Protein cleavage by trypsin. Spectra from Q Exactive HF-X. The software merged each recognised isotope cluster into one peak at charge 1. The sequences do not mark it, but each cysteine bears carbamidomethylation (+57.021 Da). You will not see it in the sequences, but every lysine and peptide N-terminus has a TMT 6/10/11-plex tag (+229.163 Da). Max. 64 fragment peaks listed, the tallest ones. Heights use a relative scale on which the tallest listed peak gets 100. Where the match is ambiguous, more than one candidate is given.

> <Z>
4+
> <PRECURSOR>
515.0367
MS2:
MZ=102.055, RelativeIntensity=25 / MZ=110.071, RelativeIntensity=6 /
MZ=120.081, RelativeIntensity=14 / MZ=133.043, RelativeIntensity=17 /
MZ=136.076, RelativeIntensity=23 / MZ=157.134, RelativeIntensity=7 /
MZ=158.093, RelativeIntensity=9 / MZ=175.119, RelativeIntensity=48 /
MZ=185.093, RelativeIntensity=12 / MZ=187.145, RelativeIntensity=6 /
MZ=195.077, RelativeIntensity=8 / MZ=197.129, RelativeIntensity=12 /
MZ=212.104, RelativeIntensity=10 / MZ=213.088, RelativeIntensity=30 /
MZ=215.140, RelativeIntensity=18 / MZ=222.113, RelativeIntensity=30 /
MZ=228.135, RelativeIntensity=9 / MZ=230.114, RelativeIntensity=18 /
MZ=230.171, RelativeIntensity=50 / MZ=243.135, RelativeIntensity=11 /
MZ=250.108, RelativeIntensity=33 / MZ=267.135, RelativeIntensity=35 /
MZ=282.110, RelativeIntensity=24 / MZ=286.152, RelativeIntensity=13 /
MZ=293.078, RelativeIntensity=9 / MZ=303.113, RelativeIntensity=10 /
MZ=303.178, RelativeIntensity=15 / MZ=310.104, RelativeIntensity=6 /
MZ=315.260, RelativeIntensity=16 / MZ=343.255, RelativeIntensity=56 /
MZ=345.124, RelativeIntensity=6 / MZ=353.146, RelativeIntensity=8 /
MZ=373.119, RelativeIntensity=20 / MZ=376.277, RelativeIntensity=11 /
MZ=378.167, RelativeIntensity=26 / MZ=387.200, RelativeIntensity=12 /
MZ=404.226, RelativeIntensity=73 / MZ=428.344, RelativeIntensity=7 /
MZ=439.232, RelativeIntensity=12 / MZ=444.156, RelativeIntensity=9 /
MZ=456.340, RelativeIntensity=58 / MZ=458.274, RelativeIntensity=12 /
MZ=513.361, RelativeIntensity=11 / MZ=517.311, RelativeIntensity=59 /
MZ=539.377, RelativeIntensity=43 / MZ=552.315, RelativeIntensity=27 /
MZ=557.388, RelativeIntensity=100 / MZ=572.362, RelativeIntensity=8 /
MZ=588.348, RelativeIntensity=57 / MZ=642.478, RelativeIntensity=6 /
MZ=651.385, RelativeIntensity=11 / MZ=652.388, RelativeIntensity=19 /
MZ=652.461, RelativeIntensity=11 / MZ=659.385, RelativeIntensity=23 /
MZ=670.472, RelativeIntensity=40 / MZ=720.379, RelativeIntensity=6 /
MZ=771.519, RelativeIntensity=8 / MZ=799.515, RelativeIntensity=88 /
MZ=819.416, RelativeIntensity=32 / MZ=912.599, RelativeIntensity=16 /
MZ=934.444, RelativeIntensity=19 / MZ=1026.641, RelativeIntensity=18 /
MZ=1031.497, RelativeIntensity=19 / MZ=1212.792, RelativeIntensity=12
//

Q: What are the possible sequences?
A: LITIEINPDCAAITQR, 0.99

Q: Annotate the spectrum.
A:
| m/z | ion |
|---|---|
| 175.119 | y1 |
| 303.178 | y2 |
| 404.226 | y3 |
| 517.311 | y4 |
| 588.348 | y5 |
| 659.385 | y6 |
| 819.416 | y7 |
| 934.444 | y8 |
| 1031.497 | y9 |
| 343.255 | b1 |
| 456.340 | b2 |
| 557.388 | b3 |
| 670.472 | b4 |
| 799.515 | b5 |
| 912.599 | b6 |
| 1026.641 | b7 |
| 158.093 | y1-NH3 |
| 286.152 | y2-NH3 |
| 387.200 | y3-NH3 |
| 539.377 | b3-H2O |
| 652.461 | b4-H2O |
| 315.260 | a1 |
| 428.344 | a2 |
| 642.478 | a4 |
| 771.519 | a5 |
| 185.093 | internal PD-CO |
| 187.145 | internal IT-CO |
| 197.129 | internal IT-H2O |
| 212.104 | internal NP |
| 213.088 | internal PD |
| 215.140 | internal IT |
| 228.135 | internal IN |
| 230.114 | internal TQ |
| 243.135 | internal IE |
| 303.113 | internal CAA |
| 373.119 | internal PDC |
| 444.156 | internal PDCA |
| 102.055 | imm(E) |
| 133.043 | imm(C(cam)) |
| 230.171 | intact tag |

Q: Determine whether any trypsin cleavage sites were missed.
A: Zero.

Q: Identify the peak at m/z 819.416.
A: Peak at m/z 819.416, assigned y7: the last 7 residues (CAAITQR), charge 1+.

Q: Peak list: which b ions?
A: b1, b2, b3, b4, b5, b6 and b7.

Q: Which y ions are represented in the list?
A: y1, y2, y3, y4, y5, y6, y7, y8 and y9.